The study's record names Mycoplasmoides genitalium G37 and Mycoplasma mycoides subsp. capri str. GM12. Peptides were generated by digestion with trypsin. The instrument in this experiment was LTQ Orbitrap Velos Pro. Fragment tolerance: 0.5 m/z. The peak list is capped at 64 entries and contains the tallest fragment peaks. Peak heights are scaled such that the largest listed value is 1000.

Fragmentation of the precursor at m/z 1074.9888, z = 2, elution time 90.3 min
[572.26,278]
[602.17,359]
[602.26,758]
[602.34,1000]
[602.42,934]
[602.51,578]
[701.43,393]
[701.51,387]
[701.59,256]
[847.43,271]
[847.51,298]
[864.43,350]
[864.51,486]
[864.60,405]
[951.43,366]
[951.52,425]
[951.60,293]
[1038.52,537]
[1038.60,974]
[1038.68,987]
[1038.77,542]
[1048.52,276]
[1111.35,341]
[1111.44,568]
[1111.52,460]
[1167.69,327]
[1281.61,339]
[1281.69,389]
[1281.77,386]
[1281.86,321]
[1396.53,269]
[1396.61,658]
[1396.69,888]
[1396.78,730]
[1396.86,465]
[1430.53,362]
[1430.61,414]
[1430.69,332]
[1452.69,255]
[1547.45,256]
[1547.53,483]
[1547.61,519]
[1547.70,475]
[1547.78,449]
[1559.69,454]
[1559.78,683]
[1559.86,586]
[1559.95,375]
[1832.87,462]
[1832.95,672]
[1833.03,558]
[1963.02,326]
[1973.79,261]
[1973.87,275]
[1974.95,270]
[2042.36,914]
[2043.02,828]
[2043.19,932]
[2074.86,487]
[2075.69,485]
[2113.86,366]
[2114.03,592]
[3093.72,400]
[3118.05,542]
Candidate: [Carbamidomethyl]-VC[Carbamidomethyl]SWYDNESSYVSQLVR 85%
Modified residues: carbamidomethylation on the N-terminus and carbamidomethylation on C2; Molecular formula: C93H137N25O32S; Calculated monoisotopic mass: 2147.9582 Da; Cleavages seen: 10 of 16; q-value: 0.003
Annotation: 602.34: y5; 1038.68: y9; 1396.69: y12; 1559.78: y13; 1832.95: y15; 1111.44: b8; 1547.61: b12; 864.51: y7; 951.52: y8; 1430.61: b11-H2O; 701.43: y6; 1281.69: y11; 1167.69: y10; 847.51: y7-NH3; 572.26: b4-H2O